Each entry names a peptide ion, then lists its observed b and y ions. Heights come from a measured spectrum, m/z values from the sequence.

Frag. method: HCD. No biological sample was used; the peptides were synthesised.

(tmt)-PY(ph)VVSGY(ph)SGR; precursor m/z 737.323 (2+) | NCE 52
[175.1190,100] = y1
[570.2526,68] = b2
[669.3210,41] = b3
[232.1404,36] = y2
[319.1725,27] = y3
[619.2236,14] = y5
[706.2556,13] = y6
[327.2230,8] = b1
[768.3895,7] = b4
[805.3240,5] = y7
[562.2021,4] = y4

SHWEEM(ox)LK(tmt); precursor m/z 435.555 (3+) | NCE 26
[376.2757,100] = y1
[489.3598,62] = y2
[669.2627,31] = b5
[225.0982,26] = b2
[816.2981,17] = b6
[540.2201,14] = b4
[411.1775,9] = b3
[408.6527,6] = b6++
[318.7012,4] = y3++
[245.1835,3] = y2++
[335.1350,3] = b5++
[636.3952,2] = y3

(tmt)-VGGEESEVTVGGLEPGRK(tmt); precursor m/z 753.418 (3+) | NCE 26
[343.7292,100] = y4++
[965.5076,66] = y17++
[329.2386,35] = b1
[671.4062,26] = y11++
[779.4435,24] = y13++
[917.4413,23] = b7
[1042.6206,22] = y8
[686.4510,18] = y4
[701.3668,18] = b5
[1572.7954,17] = b14
[843.9648,16] = y14++
[1016.5098,15] = b8
[376.2757,13] = y1
[571.3481,13] = y9++
[621.8720,13] = y10++
[572.3242,12] = b4
[941.9890,12] = b17++
[936.9969,10] = y16++
[521.8140,9] = y8++
[1117.5575,9] = b9
[386.2601,7] = b2
[493.3032,7] = y7++
[815.4937,7] = y5
[788.3987,6] = b6
[985.5992,5] = y7
[1216.6259,5] = b10
[1242.7367,5] = y10
[408.2505,4] = y5++
[443.2816,4] = b3
[464.7925,4] = y6++
[735.9275,4] = y12++
[908.4861,4] = y15++
[1330.6688,4] = b12
[1273.6473,3] = b11
[266.6920,2] = y2++

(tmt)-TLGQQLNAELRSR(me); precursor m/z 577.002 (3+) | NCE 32
[757.4406,100] = b5
[273.1795,87] = y4++
[629.3820,76] = b4
[699.8942,55] = y12++
[189.1346,46] = y1
[444.3019,39] = b2
[501.3234,35] = b3
[643.3522,34] = y11++
[331.2179,25] = b1
[1184.6472,25] = b9
[770.9359,24] = b12++
[727.4199,20] = b11++
[373.2194,17] = y6++
[276.1666,16] = y2
[859.4744,16] = y7
[430.2408,13] = y7++
[745.4315,12] = y6
[550.8122,11] = y9++
[870.5247,11] = b6
[674.3944,10] = y5
[486.7829,8] = y8++